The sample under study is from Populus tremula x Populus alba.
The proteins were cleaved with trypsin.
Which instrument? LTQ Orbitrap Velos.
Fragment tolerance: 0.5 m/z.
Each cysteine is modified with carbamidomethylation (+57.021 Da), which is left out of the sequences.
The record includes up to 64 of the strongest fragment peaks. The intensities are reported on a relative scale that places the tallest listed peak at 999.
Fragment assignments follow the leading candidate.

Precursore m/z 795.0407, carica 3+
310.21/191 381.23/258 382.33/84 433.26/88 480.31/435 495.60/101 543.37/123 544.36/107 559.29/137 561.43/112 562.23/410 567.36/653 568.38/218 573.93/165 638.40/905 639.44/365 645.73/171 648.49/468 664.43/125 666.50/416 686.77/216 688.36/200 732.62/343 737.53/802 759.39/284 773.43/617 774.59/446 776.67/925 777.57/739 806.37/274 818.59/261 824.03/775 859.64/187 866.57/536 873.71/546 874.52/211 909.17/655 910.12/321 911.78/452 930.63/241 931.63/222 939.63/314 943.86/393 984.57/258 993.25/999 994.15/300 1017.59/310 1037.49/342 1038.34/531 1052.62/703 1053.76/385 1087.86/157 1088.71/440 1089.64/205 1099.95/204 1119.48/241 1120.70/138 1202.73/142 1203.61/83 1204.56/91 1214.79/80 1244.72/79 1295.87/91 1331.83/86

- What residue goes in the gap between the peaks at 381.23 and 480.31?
  The residue mass of valine (V) is 99.07, which matches the gap of 99.08.

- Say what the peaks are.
  310.21 (y2 +YK); 381.23 (y3 +A); 480.31 (y4 +V); 567.36 (y5 +S); 638.40 (y6 +A); 737.53 (y7 +V); 866.57 (y8 +E); 1052.62 (y10 +GE); 648.49 (y12 2+ +NE); 806.37 (y15 2+ +PFA); 911.78 (y17 2+ +PN); 433.26 (b4); 562.23 (b5 +E); 773.43 (b7 +PN); 1017.59 (b9 +PF); 1088.71 (b10 +A); 1202.73 (b11 +N); 666.50 (b12 2+ +E); 759.39 (b14 2+ +GE); 824.03 (b15 2+ +E); 873.71 (b16 2+ +V); 909.17 (b17 2+ +A); 1037.49 (b20 2+ +SVA); 1119.48 (b21 2+ +Y); 993.25 (b19-H2O 2+); 382.33 (y3 13C); 568.38 (y5 13C); 639.44 (y6 13C); 1053.76 (y10 13C); 1089.64 (b10 13C); 1203.61 (b11 13C)

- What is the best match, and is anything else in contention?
  1. VAFDEPNPFANEGEEVASVAYK, confident

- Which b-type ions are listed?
  b4, b5, b7, b9, b10, b11, b12, b14, b15, b16, b17, b20 and b21.

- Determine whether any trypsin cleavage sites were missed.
  Missed cleavages: none.